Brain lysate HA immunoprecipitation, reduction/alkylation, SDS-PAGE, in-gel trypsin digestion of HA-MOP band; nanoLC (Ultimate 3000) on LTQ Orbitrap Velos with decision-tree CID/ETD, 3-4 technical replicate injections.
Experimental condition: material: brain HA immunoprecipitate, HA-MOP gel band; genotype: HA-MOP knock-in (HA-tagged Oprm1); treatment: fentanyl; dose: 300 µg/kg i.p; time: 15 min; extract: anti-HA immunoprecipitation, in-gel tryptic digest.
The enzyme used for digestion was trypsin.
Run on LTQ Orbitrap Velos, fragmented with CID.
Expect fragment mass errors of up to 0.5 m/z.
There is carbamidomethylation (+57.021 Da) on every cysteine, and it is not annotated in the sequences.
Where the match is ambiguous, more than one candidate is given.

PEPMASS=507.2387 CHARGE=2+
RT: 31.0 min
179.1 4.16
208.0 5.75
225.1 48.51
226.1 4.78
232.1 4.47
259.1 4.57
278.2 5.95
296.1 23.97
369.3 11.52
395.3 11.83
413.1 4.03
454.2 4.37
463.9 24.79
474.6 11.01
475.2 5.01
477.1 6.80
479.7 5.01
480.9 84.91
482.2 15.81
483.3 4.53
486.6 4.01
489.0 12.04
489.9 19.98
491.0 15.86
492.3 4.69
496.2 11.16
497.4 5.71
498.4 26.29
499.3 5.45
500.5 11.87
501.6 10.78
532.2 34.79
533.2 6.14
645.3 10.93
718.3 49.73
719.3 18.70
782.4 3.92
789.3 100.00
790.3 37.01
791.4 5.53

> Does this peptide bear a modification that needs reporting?
Modifications to report: none.

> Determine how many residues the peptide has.
It contains 8 residues.

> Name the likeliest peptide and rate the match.
1. SHAWYHGR (prob. 0.99)

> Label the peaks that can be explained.
208.0 b_2-NH3, 225.1 b_2, 232.1 y_2, 278.2 b_3-H2O, 296.1 b_3, 369.3 y_3, 395.3 y_6++, 454.2 a_4, 463.9 y_7++, 482.2 b_4, 483.3 b_4 isotope, 498.4 parent-H2O++, 532.2 y_4, 533.2 y_4 isotope, 645.3 b_5, 718.3 y_5, 719.3 y_5 isotope, 782.4 b_6, 789.3 y_6, 790.3 y_6 isotope

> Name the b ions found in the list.
b2, b3, b4, b5 and b6.

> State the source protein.
SH2 domain-containing protein 3C (Sh2d3c, Q9QZS8), residues 212 to 219; it is shared, with other genes numbering 1.

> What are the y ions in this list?
y2, y3, y4, y5, y6 and y7.